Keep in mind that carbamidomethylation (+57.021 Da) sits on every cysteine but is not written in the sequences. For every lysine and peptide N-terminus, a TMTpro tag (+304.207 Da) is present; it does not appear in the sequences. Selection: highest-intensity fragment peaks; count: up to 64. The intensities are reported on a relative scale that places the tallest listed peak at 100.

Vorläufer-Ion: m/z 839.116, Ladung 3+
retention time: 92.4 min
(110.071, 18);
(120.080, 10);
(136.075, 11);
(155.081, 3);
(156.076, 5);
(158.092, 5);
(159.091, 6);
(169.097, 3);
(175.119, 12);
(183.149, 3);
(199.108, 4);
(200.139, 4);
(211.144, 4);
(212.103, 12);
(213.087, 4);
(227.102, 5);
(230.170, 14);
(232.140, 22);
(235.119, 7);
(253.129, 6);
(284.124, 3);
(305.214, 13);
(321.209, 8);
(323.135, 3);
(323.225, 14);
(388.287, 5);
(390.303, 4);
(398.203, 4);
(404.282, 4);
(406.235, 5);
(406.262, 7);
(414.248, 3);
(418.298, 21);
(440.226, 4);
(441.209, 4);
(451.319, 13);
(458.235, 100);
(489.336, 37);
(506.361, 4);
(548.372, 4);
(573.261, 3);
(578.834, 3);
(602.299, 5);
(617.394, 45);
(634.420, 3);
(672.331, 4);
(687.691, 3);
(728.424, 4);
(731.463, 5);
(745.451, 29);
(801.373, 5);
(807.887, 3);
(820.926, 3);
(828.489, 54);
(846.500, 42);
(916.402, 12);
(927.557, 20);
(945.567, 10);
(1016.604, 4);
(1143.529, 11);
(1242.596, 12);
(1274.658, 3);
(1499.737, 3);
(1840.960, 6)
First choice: LAQQTVATGVVNIDEVDPEGR
Probability: 99%
Modified residues: only the fixed ones
Elemental formula: C101[13C]7H180N28[15N]2O38
Explained intensity: 70%
Backbone bonds with an ion: 16 of 20
Protein: Lamin-B2 (Lmnb2, P21619)
Protein positions: 440-460
Organism: Mus musculus
Explained peaks:
(110.071, 18) "none";
(120.080, 10) "none";
(136.075, 11) "none";
(155.081, 3) "none";
(156.076, 5) "none";
(158.092, 5) "y1-NH3";
(159.091, 6) "none";
(169.097, 3) "none";
(175.119, 12) "y1";
(183.149, 3) "none";
(199.108, 4) "internal PE-CO";
(200.139, 4) "none";
(211.144, 4) "none";
(212.103, 12) "none";
(213.087, 4) "internal DP";
(227.102, 5) "internal PE";
(230.170, 14) "none";
(232.140, 22) "y2";
(235.119, 7) "none";
(253.129, 6) "none";
(284.124, 3) "internal PEG";
(305.214, 13) "intact tag";
(321.209, 8) "none";
(323.135, 3) "none";
(323.225, 14) "none";
(388.287, 5) "none";
(390.303, 4) "a1";
(398.203, 4) "none";
(404.282, 4) "none";
(406.235, 5) "none";
(406.262, 7) "none";
(414.248, 3) "none";
(418.298, 21) "b1";
(440.226, 4) "y4-H2O";
(441.209, 4) "y4-NH3";
(451.319, 13) "none";
(458.235, 100) "y4";
(489.336, 37) "b2";
(506.361, 4) "none";
(548.372, 4) "none";
(573.261, 3) "y5";
(578.834, 3) "none";
(602.299, 5) "none";
(617.394, 45) "b3";
(634.420, 3) "none";
(672.331, 4) "y6";
(687.691, 3) "none";
(728.424, 4) "b4-NH3";
(731.463, 5) "none";
(745.451, 29) "b4";
(801.373, 5) "y7";
(807.887, 3) "none";
(820.926, 3) "none";
(828.489, 54) "b5-H2O";
(846.500, 42) "b5";
(916.402, 12) "y8";
(927.557, 20) "b6-H2O";
(945.567, 10) "b6";
(1016.604, 4) "b7";
(1143.529, 11) "y10";
(1242.596, 12) "y11";
(1274.658, 3) "none";
(1499.737, 3) "y14";
(1840.960, 6) "none"

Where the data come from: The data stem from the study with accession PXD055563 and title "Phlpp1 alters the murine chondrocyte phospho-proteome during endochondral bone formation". Sample organism: Mus musculus. Digestion enzyme: trypsin. Data were collected on Orbitrap Fusion Lumos.